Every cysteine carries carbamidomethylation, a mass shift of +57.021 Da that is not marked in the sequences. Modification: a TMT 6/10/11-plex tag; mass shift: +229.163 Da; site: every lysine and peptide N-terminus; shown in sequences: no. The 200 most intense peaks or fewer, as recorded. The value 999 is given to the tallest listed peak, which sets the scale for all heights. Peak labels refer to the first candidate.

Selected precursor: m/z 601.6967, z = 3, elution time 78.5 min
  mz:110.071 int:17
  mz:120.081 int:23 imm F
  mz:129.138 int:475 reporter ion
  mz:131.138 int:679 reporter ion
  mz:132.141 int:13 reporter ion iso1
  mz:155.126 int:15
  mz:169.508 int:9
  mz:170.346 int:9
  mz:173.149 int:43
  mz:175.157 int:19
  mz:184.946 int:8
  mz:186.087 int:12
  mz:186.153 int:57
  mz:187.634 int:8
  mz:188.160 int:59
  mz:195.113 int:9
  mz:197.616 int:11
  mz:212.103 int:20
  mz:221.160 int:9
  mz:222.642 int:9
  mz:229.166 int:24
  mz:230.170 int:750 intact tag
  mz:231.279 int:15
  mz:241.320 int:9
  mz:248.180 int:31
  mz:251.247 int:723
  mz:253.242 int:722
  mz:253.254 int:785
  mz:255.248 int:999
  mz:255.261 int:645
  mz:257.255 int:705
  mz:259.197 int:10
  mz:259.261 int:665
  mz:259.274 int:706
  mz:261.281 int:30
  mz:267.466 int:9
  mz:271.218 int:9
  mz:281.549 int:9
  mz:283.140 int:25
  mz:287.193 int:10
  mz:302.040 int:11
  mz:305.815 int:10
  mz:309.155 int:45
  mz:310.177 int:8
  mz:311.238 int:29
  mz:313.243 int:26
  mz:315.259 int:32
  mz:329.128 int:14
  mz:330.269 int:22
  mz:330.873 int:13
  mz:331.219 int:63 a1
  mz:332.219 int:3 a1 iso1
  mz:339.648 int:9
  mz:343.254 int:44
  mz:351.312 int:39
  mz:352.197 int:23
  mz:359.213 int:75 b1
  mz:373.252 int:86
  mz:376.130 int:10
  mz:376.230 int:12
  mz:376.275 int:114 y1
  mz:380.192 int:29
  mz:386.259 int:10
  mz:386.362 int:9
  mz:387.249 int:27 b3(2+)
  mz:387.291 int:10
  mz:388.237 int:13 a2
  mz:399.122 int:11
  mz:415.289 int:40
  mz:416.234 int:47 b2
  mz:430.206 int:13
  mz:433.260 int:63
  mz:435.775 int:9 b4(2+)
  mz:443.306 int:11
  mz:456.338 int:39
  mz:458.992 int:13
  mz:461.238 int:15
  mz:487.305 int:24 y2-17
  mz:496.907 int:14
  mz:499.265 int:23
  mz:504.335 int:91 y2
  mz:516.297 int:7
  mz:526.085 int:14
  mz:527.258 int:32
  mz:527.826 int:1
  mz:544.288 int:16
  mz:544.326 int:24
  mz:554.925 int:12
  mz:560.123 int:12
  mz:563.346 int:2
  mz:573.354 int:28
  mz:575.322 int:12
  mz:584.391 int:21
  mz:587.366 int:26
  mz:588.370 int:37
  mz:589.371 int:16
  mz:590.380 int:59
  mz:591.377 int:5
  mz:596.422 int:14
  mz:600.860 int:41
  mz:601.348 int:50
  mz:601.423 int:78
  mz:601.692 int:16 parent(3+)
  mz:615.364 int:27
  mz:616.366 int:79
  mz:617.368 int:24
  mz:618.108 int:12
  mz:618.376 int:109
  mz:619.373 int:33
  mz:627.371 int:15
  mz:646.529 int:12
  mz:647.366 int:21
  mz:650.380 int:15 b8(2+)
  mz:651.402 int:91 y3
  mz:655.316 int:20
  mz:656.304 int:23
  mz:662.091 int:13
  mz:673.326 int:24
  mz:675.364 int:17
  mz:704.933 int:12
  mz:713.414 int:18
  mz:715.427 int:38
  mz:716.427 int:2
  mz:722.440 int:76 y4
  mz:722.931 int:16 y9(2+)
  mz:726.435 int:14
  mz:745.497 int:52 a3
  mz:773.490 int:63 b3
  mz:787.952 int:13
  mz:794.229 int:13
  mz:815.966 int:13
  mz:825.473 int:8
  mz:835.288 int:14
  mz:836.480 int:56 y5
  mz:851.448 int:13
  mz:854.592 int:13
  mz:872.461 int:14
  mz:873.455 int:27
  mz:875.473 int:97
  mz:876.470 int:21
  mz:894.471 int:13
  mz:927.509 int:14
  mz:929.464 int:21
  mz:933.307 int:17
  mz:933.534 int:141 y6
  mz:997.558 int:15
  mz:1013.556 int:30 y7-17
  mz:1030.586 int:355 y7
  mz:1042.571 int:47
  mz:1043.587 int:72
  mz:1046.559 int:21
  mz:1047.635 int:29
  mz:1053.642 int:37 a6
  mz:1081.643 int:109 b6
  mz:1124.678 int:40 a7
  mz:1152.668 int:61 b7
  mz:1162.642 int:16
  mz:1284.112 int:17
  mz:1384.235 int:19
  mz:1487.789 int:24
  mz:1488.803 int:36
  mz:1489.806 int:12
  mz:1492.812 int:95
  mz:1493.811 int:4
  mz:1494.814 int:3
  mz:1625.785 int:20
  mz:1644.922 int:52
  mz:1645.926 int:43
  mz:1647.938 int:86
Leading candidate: EGKPPNAFQK
Chance of being right: 90%
Mods: only the fixed ones
Calculated monoisotopic mass: 1802.0659 Da
Precursor error: +1.3 ppm
Bonds covered: 9 of 9
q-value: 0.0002
Protein: Solute carrier family 25 (Mitochondrial oxoglutarate transporter), member 11 (MGAL_10B026919, A0A8B6HFA9)
Location: 12-21
Measured neutral mass: 1802.068 Da

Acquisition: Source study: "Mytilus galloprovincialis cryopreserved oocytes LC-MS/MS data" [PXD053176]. The origin of the sample is Mytilus galloprovincialis. Sample details: material: oocytes; multiplexed conditions: seawater control, DMSO 1.5 M, ethylene glycol 1.5 M, each cryoprotectant with flash freezing or monitored slow freezing; fraction: 6. The protein sample was treated with trypsin for digestion. Tandem mass spectra were obtained on LTQ Orbitrap Elite.